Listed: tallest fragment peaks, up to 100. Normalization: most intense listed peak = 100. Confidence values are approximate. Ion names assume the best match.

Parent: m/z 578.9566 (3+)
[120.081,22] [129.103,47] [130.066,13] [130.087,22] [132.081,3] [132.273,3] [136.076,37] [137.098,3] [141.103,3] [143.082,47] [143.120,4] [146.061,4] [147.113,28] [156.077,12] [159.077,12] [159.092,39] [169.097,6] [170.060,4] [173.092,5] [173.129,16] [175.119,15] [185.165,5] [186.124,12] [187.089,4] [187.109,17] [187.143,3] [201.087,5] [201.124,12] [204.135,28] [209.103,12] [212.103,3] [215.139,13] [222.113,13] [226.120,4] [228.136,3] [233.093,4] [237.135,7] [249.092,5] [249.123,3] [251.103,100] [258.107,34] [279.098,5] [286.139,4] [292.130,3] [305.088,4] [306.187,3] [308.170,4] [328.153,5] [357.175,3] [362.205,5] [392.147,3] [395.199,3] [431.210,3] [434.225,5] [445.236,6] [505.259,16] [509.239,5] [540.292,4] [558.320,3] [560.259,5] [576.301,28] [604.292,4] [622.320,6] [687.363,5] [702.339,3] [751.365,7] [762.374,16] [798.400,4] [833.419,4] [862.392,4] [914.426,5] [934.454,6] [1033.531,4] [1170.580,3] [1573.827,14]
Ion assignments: 129.10 = y1-H2O, 130.09 = y1-NH3, 143.08 = b2, 147.11 = y1, 159.09 = immonium W, 186.12 = y2-H2O, 187.11 = y2-NH3, 204.14 = y2, 209.10 = y4-NH3 2+, 258.11 = b3, 286.14 = internal-ADV, 308.17 = internal-VAH, 357.18 = b4, 434.23 = y4, 505.26 = y5, 576.30 = y6, 702.34 = b7, 762.37 = y7, 833.42 = y8, 934.45 = y9, 1033.53 = y10, 1170.58 = y11
Shortlist: {"AADVAHHVTAWAAETGK": "almost certain, 99%"}
Formula: C76H115N23O24
Calculated monoisotopic mass: 1733.8485 Da
Bond coverage: 13 of 16
Protein match: PH domain-containing protein (SMACR_00211, A0A8S9A1B3)
Residues: 124-140

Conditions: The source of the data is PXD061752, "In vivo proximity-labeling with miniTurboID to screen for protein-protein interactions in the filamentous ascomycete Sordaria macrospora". Sample species: Sordaria macrospora. Sample conditions: material: mycelium, biotin affinity-enriched proteins; medium: Biomalt maize medium. Protein cleavage by trypsin. Tandem mass spectra were obtained on Q Exactive HF. The peak lists were processed by MaxQuant, which moves fragments of known charge to their 1+ m/z.